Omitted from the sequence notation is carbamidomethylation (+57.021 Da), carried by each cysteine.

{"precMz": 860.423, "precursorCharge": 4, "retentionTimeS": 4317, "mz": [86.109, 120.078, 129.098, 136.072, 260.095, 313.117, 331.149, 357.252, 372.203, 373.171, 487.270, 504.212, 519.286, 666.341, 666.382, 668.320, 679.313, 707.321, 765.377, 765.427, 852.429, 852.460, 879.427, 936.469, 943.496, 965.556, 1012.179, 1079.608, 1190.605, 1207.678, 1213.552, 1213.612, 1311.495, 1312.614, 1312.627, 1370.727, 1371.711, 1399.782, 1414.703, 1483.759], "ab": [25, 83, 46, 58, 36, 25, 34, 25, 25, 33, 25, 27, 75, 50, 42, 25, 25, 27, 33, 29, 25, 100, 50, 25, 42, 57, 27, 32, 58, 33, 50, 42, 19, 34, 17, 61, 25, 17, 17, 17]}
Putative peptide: VTHPISEDYGNVFEYGM[Oxidation]IYQNLSVFSGLDK (high)
Monoisotopic mass: 3437.6126 Da
Share of listed intensity explained: 43%
Backbone bonds with an ion: 9 of 29
Observed mass: 3437.663 Da
Residues the ladder does not order: V1-D8, Y9-N11, F13-M17, Y19-L22, S26-K30
Ion assignments:
- y8, 852.46
- imm(F), 120.08
- y5, 519.29
- y12, 1370.73
- y11-NH3, 1190.61
- y6, 666.34
- b8, 879.43
- b11, 1213.55
- b12, 1312.61
- internal SGLD, 373.17
- y7, 765.43
- y13, 1483.76

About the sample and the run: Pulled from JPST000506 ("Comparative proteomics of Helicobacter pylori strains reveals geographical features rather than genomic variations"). Protein cleavage by trypsin.